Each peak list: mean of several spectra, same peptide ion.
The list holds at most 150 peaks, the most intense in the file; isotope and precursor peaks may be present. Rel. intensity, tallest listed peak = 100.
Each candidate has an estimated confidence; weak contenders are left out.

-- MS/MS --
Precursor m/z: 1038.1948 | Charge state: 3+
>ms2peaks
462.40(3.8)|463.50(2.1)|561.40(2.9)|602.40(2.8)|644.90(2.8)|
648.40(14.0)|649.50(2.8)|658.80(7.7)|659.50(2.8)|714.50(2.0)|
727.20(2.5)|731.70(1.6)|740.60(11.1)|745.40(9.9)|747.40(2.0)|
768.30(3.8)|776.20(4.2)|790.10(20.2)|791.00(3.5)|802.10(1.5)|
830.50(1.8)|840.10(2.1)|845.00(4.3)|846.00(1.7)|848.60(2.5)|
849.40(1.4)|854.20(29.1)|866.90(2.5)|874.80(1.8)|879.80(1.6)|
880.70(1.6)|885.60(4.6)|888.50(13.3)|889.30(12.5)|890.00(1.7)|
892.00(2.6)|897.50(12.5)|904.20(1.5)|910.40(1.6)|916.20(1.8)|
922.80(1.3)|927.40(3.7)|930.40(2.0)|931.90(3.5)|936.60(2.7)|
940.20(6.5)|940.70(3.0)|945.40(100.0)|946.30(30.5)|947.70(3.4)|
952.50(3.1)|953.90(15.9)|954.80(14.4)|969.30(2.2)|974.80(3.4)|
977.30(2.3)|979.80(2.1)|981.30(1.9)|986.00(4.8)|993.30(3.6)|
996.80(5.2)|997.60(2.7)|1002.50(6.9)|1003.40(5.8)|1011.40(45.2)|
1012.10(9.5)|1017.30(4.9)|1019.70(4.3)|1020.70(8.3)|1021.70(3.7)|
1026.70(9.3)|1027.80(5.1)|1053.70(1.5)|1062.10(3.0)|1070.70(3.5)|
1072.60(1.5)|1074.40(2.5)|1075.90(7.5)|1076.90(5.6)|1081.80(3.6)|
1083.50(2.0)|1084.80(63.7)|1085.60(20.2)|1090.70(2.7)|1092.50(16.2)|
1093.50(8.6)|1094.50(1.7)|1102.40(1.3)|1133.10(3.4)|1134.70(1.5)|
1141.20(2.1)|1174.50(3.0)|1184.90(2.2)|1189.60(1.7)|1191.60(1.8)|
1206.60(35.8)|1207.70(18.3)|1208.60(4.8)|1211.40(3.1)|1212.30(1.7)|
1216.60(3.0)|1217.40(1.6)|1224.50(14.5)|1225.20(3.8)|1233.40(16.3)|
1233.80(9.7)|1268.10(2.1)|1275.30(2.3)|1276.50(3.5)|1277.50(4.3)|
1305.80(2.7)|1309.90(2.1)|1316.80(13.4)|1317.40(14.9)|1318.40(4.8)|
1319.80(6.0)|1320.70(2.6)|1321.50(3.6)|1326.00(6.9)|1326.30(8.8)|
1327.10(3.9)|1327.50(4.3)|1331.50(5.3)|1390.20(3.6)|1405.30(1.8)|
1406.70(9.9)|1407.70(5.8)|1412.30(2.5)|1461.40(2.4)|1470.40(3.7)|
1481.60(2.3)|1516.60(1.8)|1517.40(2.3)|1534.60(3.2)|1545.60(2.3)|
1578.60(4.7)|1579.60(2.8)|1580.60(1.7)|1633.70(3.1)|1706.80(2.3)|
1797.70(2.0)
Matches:
  LASDSLLHDHNIYVQSINFPTVSVGTER (99%)
Elemental formula: C137H214N38O45; Share of listed intensity explained: 57%; Bonds covered: 13 of 27; From protein: 5-aminolevulinate synthase, mitochondrial (hem1, O14092); Species: Schizosaccharomyces pombe; Order taken from the database: L1-D9, H10-I12, T21-V22, G25-R28
Fragment annotation:
561.40: y5
648.40: y6
649.50: y6 iso1
740.60: b13^2
790.10: b14^2
854.20: b15^2
888.50: b16-H2O^2
897.50: b16^2
945.40: y9
946.30: y9 iso1
952.50: b9
953.90: b17^2
1011.40: b18^2
1084.80: b19^2
1092.50: y10
1093.50: y10 iso1
1133.10: b20^2
1206.60: y11
1207.70: y11 iso1
1224.50: b22-H2O^2 or b22-NH3^2
1233.40: b22^2
1316.80: b12
1317.40: b24-H2O^2
1319.80: y12
1320.70: y12 iso1
1326.30: b24^2
1406.70: y13
1407.70: y13 iso1
1633.70: y15
1706.80: b15

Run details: Biological source: Schizosaccharomyces pombe. Peptide fragmentation: CID. MS2 resolution: low (0.5 m/z tolerance).